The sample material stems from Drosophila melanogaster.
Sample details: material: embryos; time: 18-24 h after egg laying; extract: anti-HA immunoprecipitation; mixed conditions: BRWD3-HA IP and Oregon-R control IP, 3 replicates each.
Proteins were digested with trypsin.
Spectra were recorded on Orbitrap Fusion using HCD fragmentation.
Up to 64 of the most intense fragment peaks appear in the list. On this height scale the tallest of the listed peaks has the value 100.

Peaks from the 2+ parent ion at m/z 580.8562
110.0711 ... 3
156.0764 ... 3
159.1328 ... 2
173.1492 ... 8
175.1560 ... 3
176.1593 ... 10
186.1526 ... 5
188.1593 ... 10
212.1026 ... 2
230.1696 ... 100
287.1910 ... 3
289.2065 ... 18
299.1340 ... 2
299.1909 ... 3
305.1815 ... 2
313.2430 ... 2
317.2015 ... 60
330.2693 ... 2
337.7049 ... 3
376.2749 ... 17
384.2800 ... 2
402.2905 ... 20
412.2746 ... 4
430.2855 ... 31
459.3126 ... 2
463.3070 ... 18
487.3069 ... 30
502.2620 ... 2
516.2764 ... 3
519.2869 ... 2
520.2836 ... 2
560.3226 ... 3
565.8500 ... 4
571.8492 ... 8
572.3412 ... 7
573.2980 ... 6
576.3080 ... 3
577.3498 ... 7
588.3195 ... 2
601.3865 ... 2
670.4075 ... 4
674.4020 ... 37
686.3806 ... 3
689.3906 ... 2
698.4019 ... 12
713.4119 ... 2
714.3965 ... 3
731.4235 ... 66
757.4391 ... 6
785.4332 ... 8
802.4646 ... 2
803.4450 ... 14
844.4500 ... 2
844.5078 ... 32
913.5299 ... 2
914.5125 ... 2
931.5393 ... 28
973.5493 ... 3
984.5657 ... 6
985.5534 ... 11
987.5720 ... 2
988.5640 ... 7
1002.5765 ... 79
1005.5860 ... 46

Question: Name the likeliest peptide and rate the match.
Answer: {"(tmt)-SLGPNSK(tmt)": "99%"}

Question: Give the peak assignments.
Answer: int(PN) 212.1026 | cleaved tag 230.1696 | a1 289.2065 | int(PNS) 299.1340 | b1 317.2015 | y4 2+ 337.7049 | y1 376.2749 | a2 402.2905 | b2-H2O 412.2746 | b2 430.2855 | a3 459.3126 | y2 463.3070 | b3 487.3069 | y3-NH3 560.3226 | prec-H2O 2+ 571.8492 | prec-NH3 2+ 572.3412 | y3 577.3498 | a5 670.4075 | y4 674.4020 | b5 698.4019 | y5-H2O 713.4119 | y5-NH3 714.3965 | y5 731.4235 | a6 757.4391 | b6 785.4332 | y6 844.5078

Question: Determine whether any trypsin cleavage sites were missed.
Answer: None.

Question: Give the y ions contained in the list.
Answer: y1, y2, y3, y4, y5 and y6.